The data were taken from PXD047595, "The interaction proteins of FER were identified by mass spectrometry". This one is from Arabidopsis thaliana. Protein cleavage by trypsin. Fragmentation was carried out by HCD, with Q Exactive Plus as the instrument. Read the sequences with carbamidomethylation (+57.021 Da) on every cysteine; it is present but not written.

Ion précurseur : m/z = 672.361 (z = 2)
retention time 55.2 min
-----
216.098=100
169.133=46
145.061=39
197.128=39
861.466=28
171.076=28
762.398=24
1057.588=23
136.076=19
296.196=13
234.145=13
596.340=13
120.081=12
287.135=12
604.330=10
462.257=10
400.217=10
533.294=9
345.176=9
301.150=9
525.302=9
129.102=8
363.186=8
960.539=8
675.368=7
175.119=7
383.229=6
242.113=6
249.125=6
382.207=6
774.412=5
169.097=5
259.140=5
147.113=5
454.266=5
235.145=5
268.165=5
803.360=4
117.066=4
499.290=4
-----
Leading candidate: SGAAPVVSAAAVESK (secure, 99%)
Matched intensity: 79%
Cleavages seen: 13 of 14
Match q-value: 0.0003
Measured neutral mass: 1342.707 Da
Fragment ions:
y1 147.113
y2 234.145
y3 363.186
y4 462.257
y5 533.294
y6 604.330
y7 675.368
y8 762.398
y9 861.466
y10 960.539
y11 1057.588
b2 145.061
b3 216.098
b4 287.135
y1-H2O 129.102
y3-H2O 345.176
a2 117.066
a4 259.140
internal AP 169.097
internal PV-CO 169.133
internal PV 197.128
internal APV 268.165
internal PVV 296.196
internal SAAA 301.150
internal PVVS 383.229
internal PVVSA 454.266
internal PVVSAA 525.302